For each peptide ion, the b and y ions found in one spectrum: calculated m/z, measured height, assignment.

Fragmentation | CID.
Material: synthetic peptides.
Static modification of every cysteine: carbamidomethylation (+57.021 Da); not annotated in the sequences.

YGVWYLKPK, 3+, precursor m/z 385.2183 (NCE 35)
pico 147.113 intens. 0.010 y1;
pico 221.092 intens. 0.080 b2;
pico 243.176 intens. 0.010 y4(2+);
pico 244.166 intens. 0.040 y2;
pico 320.160 intens. 0.020 b3;
pico 324.708 intens. 0.020 y5(2+);
pico 372.261 intens. 0.050 y3;
pico 417.747 intens. 0.190 y6(2+);
pico 467.281 intens. 0.280 y7(2+);
pico 485.345 intens. 0.080 y4;
pico 495.792 intens. 1.000 y8(2+);
pico 506.240 intens. 0.010 b4;
pico 648.408 intens. 0.060 y5;
pico 669.303 intens. 0.020 b5;
pico 834.487 intens. 0.020 y6

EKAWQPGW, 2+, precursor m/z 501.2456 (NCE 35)
pico 205.097 intens. 0.200 y1;
pico 258.145 intens. 0.020 b2;
pico 262.119 intens. 0.040 y2;
pico 329.182 intens. 0.020 b3;
pico 359.171 intens. 1.000 y3;
pico 370.690 intens. 0.010 b6(2+);
pico 399.201 intens. 0.030 b7(2+);
pico 436.724 intens. 0.020 y7(2+);
pico 487.230 intens. 0.310 y4;
pico 515.261 intens. 0.100 b4;
pico 643.320 intens. 0.290 b5;
pico 673.309 intens. 0.040 y5;
pico 744.346 intens. 0.060 y6;
pico 797.394 intens. 0.140 b7

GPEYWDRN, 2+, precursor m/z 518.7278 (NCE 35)
pico 155.081 intens. 0.062 b2;
pico 284.124 intens. 0.203 b3;
pico 289.162 intens. 0.109 y2;
pico 295.638 intens. 0.047 y4(2+);
pico 404.189 intens. 0.344 y3;
pico 441.691 intens. 0.047 y6(2+);
pico 447.187 intens. 0.266 b4;
pico 452.701 intens. 0.172 b7(2+);
pico 490.217 intens. 0.359 y7(2+);
pico 590.268 intens. 1.000 y4;
pico 633.267 intens. 0.203 b5;
pico 748.294 intens. 0.078 b6;
pico 753.331 intens. 0.625 y5;
pico 882.374 intens. 0.172 y6;
pico 904.395 intens. 0.141 b7

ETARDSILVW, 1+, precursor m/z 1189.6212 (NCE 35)
pico 417.250 intens. 0.010 y3;
pico 458.236 intens. 0.080 b4;
pico 530.334 intens. 0.010 y4;
pico 573.263 intens. 0.310 b5;
pico 660.295 intens. 0.050 b6;
pico 732.393 intens. 0.010 y6;
pico 773.379 intens. 0.040 b7;
pico 886.463 intens. 0.300 b8;
pico 888.494 intens. 0.040 y7;
pico 959.531 intens. 0.090 y8;
pico 985.531 intens. 1.000 b9;
pico 1060.579 intens. 0.540 y9

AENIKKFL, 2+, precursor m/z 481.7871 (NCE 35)
pico 201.087 intens. 0.200 b2;
pico 279.170 intens. 0.229 y2;
pico 315.130 intens. 0.229 b3;
pico 324.726 intens. 0.029 y5(2+);
pico 381.747 intens. 1.000 y6(2+);
pico 407.265 intens. 0.428 y3;
pico 416.240 intens. 0.371 b7(2+);
pico 428.214 intens. 0.171 b4;
pico 446.269 intens. 0.143 y7(2+);
pico 535.360 intens. 0.343 y4;
pico 648.444 intens. 0.143 y5;
pico 684.404 intens. 0.229 b6;
pico 762.487 intens. 0.314 y6;
pico 831.472 intens. 0.057 b7

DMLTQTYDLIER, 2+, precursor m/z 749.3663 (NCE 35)
pico 247.075 intens. 0.200 b2;
pico 304.162 intens. 0.400 y2;
pico 360.159 intens. 0.289 b3;
pico 417.246 intens. 0.311 y3;
pico 461.206 intens. 0.333 b4;
pico 519.267 intens. 0.067 y8(2+);
pico 530.330 intens. 0.200 y4;
pico 569.791 intens. 0.178 y9(2+);
pico 589.265 intens. 0.200 b5;
pico 626.333 intens. 0.378 y10(2+);
pico 645.357 intens. 0.511 y5;
pico 690.313 intens. 0.333 b6;
pico 691.853 intens. 0.133 y11(2+);
pico 808.420 intens. 0.711 y6;
pico 853.376 intens. 0.133 b7;
pico 909.468 intens. 1.000 y7;
pico 968.403 intens. 0.111 b8;
pico 1037.526 intens. 0.711 y8;
pico 1081.487 intens. 0.222 b9;
pico 1138.574 intens. 0.911 y9;
pico 1194.571 intens. 0.355 b10;
pico 1251.658 intens. 0.111 y10;
pico 1323.614 intens. 0.111 b11

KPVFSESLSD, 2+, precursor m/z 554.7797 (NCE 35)
pico 221.077 intens. 0.440 y2;
pico 226.155 intens. 0.040 b2;
pico 325.223 intens. 0.090 b3;
pico 334.161 intens. 0.040 y3;
pico 388.203 intens. 0.010 b7(2+);
pico 421.193 intens. 0.090 y4;
pico 444.745 intens. 0.070 b8(2+);
pico 472.292 intens. 0.170 b4;
pico 488.261 intens. 0.780 b9(2+);
pico 559.324 intens. 0.020 b5;
pico 637.268 intens. 0.110 y6;
pico 688.366 intens. 0.170 b6;
pico 775.398 intens. 0.160 b7;
pico 784.336 intens. 0.080 y7;
pico 883.404 intens. 0.040 y8;
pico 888.483 intens. 1.000 b8;
pico 975.515 intens. 0.210 b9;
pico 980.457 intens. 0.020 y9

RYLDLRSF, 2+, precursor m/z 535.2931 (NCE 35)
pico 166.086 intens. 0.030 y1;
pico 253.118 intens. 0.070 y2;
pico 320.172 intens. 0.050 b2;
pico 375.711 intens. 0.070 y6(2+);
pico 409.219 intens. 0.100 y3;
pico 433.256 intens. 0.020 b3;
pico 452.754 intens. 0.100 b7(2+);
pico 457.243 intens. 0.010 y7(2+);
pico 522.303 intens. 1.000 y4;
pico 548.283 intens. 0.970 b4;
pico 637.330 intens. 0.040 y5;
pico 661.367 intens. 0.030 b5;
pico 750.414 intens. 0.110 y6;
pico 904.500 intens. 0.020 b7

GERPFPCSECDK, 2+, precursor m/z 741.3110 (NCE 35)
pico 262.140 intens. 0.070 y2;
pico 342.677 intens. 0.070 b6(2+);
pico 343.172 intens. 0.349 b3;
pico 422.170 intens. 0.372 y3;
pico 440.225 intens. 0.070 b4;
pico 448.168 intens. 0.023 y7(2+);
pico 521.702 intens. 0.047 y8(2+);
pico 530.729 intens. 0.116 b9(2+);
pico 551.213 intens. 0.140 y4;
pico 570.228 intens. 0.093 y9(2+);
pico 587.294 intens. 1.000 b5;
pico 610.745 intens. 0.093 b10(2+);
pico 638.245 intens. 0.256 y5;
pico 648.279 intens. 0.721 y10(2+);
pico 668.258 intens. 0.186 b11(2+);
pico 684.346 intens. 0.395 b6;
pico 712.800 intens. 0.186 y11(2+);
pico 798.276 intens. 0.116 y6;
pico 844.377 intens. 0.163 b7;
pico 895.328 intens. 0.977 y7;
pico 931.409 intens. 0.163 b8;
pico 1042.397 intens. 0.047 y8;
pico 1060.452 intens. 0.674 b9;
pico 1139.450 intens. 0.582 y9;
pico 1220.482 intens. 0.163 b10;
pico 1335.509 intens. 0.465 b11

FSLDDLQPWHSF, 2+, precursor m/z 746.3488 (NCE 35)
pico 390.177 intens. 0.040 y3;
pico 463.219 intens. 0.030 b4;
pico 576.257 intens. 0.020 y4;
pico 578.246 intens. 0.050 b5;
pico 620.293 intens. 0.040 b10(2+);
pico 629.299 intens. 0.050 y10(2+);
pico 663.809 intens. 0.050 b11(2+);
pico 672.815 intens. 0.030 y11(2+);
pico 673.309 intens. 1.000 y5;
pico 691.330 intens. 0.080 b6;
pico 801.368 intens. 0.240 y6;
pico 819.388 intens. 0.400 b7;
pico 914.452 intens. 0.120 y7;
pico 916.441 intens. 0.010 b8;
pico 1029.479 intens. 0.050 y8;
pico 1102.520 intens. 0.020 b9;
pico 1144.506 intens. 0.050 y9;
pico 1239.579 intens. 0.020 b10;
pico 1257.590 intens. 0.020 y10

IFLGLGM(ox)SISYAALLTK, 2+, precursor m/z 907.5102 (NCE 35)
pico 261.160 intens. 0.010 b2;
pico 361.245 intens. 0.090 y3;
pico 374.244 intens. 0.030 b3;
pico 431.265 intens. 0.090 b4;
pico 474.329 intens. 0.080 y4;
pico 544.349 intens. 0.090 b5;
pico 545.366 intens. 0.110 y5;
pico 601.371 intens. 0.050 b6;
pico 607.328 intens. 0.030 y11(2+);
pico 616.403 intens. 0.120 y6;
pico 635.839 intens. 0.050 y12(2+);
pico 692.381 intens. 0.040 y13(2+);
pico 720.892 intens. 0.030 y14(2+);
pico 748.406 intens. 0.070 b7;
pico 777.434 intens. 1.000 y15(2+);
pico 779.466 intens. 0.200 y7;
pico 835.438 intens. 0.070 b8;
pico 850.968 intens. 0.120 y16(2+);
pico 866.498 intens. 0.470 y8;
pico 948.522 intens. 0.100 b9;
pico 979.582 intens. 0.140 y9;
pico 1035.554 intens. 0.030 b10;
pico 1066.614 intens. 0.270 y10;
pico 1198.618 intens. 0.040 b11;
pico 1213.650 intens. 0.180 y11;
pico 1269.655 intens. 0.040 b12;
pico 1270.671 intens. 0.740 y12;
pico 1340.692 intens. 0.080 b13;
pico 1383.755 intens. 0.120 y13;
pico 1440.777 intens. 0.280 y14;
pico 1453.776 intens. 0.100 b14;
pico 1553.861 intens. 0.050 y15;
pico 1566.860 intens. 0.080 b15;
pico 1667.908 intens. 0.020 b16

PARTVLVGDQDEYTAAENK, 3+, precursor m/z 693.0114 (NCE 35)
pico 213.627 intens. 0.010 b4(2+);
pico 261.156 intens. 0.220 y2;
pico 263.161 intens. 0.020 b5(2+);
pico 319.703 intens. 0.070 b6(2+);
pico 325.198 intens. 0.090 b3;
pico 369.237 intens. 0.170 b7(2+);
pico 390.198 intens. 0.190 y3;
pico 397.748 intens. 0.050 b8(2+);
pico 398.695 intens. 0.050 y7(2+);
pico 426.246 intens. 0.040 b4;
pico 455.261 intens. 0.430 b9(2+);
pico 461.235 intens. 0.540 y4;
pico 463.217 intens. 0.050 y8(2+);
pico 519.291 intens. 0.250 b10(2+);
pico 520.730 intens. 0.030 y9(2+);
pico 525.314 intens. 0.200 b5;
pico 532.273 intens. 0.560 y5;
pico 576.804 intens. 0.910 b11(2+);
pico 584.759 intens. 0.200 y10(2+);
pico 633.320 intens. 1.000 y6;
pico 638.398 intens. 0.540 b6;
pico 641.325 intens. 0.810 b12(2+);
pico 642.273 intens. 0.180 y11(2+);
pico 670.784 intens. 0.190 y12(2+);
pico 720.318 intens. 0.210 y13(2+);
pico 722.857 intens. 0.420 b13(2+);
pico 737.467 intens. 0.760 b7;
pico 773.381 intens. 0.310 b14(2+);
pico 776.860 intens. 0.090 y14(2+);
pico 794.488 intens. 0.220 b8;
pico 796.384 intens. 0.970 y7;
pico 808.899 intens. 0.370 b15(2+);
pico 826.394 intens. 0.040 y15(2+);
pico 844.418 intens. 0.410 b16(2+);
pico 876.918 intens. 0.010 y16(2+);
pico 908.939 intens. 0.450 b17(2+);
pico 909.515 intens. 0.730 b9;
pico 925.426 intens. 0.470 y8;
pico 954.969 intens. 0.020 y17(2+);
pico 965.961 intens. 0.270 b18(2+);
pico 990.487 intens. 0.030 y18(2+);
pico 1037.574 intens. 0.070 b10;
pico 1040.453 intens. 0.610 y9;
pico 1152.601 intens. 0.100 b11;
pico 1168.512 intens. 0.120 y10;
pico 1281.643 intens. 0.040 b12;
pico 1283.539 intens. 0.050 y11;
pico 1340.560 intens. 0.160 y12;
pico 1439.629 intens. 0.010 y13;
pico 1444.707 intens. 0.010 b13

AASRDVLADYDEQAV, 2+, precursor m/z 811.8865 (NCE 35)
pico 317.182 intens. 0.020 y3;
pico 386.215 intens. 0.020 b4;
pico 446.225 intens. 0.020 y4;
pico 501.242 intens. 0.030 b5;
pico 561.251 intens. 0.040 y5;
pico 589.278 intens. 0.020 b11(2+);
pico 600.310 intens. 0.140 b6;
pico 653.799 intens. 0.070 b12(2+);
pico 697.333 intens. 0.040 y12(2+);
pico 713.394 intens. 0.320 b7;
pico 717.828 intens. 0.420 b13(2+);
pico 724.315 intens. 0.130 y6;
pico 740.849 intens. 0.050 y13(2+);
pico 753.347 intens. 1.000 b14(2+);
pico 776.368 intens. 0.030 y14(2+);
pico 784.431 intens. 0.370 b8;
pico 839.342 intens. 0.090 y7;
pico 899.458 intens. 0.230 b9;
pico 910.379 intens. 0.150 y8;
pico 1023.463 intens. 0.100 y9;
pico 1062.521 intens. 0.200 b10;
pico 1177.548 intens. 0.090 b11;
pico 1306.591 intens. 0.090 b12;
pico 1434.650 intens. 0.030 b13